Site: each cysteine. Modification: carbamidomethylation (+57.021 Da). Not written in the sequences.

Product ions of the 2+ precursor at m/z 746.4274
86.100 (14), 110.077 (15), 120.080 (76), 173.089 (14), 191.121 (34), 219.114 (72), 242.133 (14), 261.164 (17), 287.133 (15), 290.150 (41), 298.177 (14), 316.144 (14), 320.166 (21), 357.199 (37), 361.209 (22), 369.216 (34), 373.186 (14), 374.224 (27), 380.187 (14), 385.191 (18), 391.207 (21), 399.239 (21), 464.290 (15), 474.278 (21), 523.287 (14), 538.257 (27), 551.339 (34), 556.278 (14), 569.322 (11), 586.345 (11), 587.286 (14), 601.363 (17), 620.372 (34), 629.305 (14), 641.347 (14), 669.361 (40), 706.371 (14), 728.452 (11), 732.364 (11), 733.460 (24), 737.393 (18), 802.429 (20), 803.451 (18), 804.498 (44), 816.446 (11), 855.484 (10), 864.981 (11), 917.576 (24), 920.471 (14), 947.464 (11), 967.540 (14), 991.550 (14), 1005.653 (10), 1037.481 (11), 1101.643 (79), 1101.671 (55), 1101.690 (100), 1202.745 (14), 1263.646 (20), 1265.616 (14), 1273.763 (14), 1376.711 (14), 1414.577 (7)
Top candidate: FAATPSLALFVNLK
Estimated confidence: firm, 99%
Could also be: none
Modifications: none; Theoretical neutral mass: 1490.8497 Da; Precursor error: -6.3 ppm; Intensity explained: 35%; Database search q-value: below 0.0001; Species: Homo sapiens; Precursor neutral mass: 1490.840 Da; Order not fixed by the main ion series: F1-A2, P5-S6, F10-K14
Identified fragments:
immonium F: 120.080
a2: 191.121
b2: 219.114
b3: 290.150
int PSL: 298.177
int PSLA: 369.216
b4-18: 373.186
y10^2: 551.339
y5: 620.372
y6: 733.460
y7: 804.498
y8: 917.576
y10: 1101.671
y12: 1273.763

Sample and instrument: The sample was taken from Homo sapiens. Digestion was done with trypsin. Which instrument? TripleTOF 5600.